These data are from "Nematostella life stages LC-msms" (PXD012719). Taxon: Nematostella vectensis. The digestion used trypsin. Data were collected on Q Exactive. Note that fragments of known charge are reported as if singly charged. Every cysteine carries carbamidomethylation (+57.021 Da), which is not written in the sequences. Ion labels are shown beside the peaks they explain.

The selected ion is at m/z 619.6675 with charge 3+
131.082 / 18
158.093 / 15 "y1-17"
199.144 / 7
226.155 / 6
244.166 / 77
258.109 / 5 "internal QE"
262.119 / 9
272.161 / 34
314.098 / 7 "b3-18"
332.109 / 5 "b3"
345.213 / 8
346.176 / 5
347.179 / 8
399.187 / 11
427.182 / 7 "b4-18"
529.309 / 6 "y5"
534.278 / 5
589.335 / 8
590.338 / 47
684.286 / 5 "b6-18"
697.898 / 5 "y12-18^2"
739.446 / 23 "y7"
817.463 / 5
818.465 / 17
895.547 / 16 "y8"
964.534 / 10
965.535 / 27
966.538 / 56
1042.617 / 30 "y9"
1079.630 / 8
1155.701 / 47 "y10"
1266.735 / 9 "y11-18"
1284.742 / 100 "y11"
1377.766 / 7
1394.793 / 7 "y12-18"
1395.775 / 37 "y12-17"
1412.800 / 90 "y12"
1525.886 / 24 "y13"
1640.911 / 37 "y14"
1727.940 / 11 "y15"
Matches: {"ESDLQELFRPLGPISR": 0.99}
Modifications: none; Elemental formula: C82H133N23O26; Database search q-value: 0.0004; From protein: Eukaryotic translation initiation factor 3 subunit G (v1g171563, A7SKE9); Protein positions: 225-240; Species: Nematostella vectensis